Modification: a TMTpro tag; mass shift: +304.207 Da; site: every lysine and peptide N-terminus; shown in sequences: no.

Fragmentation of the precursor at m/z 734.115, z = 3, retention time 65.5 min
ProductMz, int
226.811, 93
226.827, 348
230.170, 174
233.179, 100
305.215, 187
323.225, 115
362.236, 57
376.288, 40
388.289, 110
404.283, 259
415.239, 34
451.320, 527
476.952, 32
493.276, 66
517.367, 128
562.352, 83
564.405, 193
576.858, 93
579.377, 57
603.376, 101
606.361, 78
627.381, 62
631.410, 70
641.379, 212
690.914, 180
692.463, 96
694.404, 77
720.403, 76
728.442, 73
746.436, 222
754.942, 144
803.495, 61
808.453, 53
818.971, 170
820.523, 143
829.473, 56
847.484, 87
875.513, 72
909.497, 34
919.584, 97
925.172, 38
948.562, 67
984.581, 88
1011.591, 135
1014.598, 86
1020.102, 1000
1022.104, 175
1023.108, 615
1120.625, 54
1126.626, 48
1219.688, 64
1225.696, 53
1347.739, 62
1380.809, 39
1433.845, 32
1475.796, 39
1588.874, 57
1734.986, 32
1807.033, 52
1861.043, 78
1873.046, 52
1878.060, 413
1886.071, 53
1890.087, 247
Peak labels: 451.320 y1 +K, 564.405 y2 +L, 692.463 y3 +Q, 820.523 y4 +Q, 919.584 y5 +V, 362.236 b1 +G, 493.276 b2 +M, 606.361 b3 +L, 720.403 b4 +N, 576.858 b5^2 +K, 641.379 b6^2 +E, 1380.809 b7 +V, 690.914 b7^2, 754.942 b8^2 +Q, 818.971 b9^2 +Q, 875.513 b10^2 +L, 803.495 y4-NH3, 728.442 prec-NH3^3, 305.215 whole tag
Match: GMLNKEVQQLK (very high, 99%)
Formula: C79[13C]21H173N19[15N]6O26S; Calculated monoisotopic mass: 2199.3231 Da; Share of listed intensity explained: 30%; Backbone bonds with an ion: 10 of 10; Residues the ladder does not order: none

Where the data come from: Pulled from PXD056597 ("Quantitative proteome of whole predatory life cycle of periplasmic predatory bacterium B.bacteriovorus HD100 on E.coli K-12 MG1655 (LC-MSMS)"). The sample material stems from Bdellovibrio bacteriovorus HD100. Sample conditions: strain: HD100 and K-12 MG1655; material: cell pellet; genotype: wild type; medium: Ca/HEPES buffer. The enzyme used for digestion was trypsin. The instrument used was Orbitrap Fusion Lumos.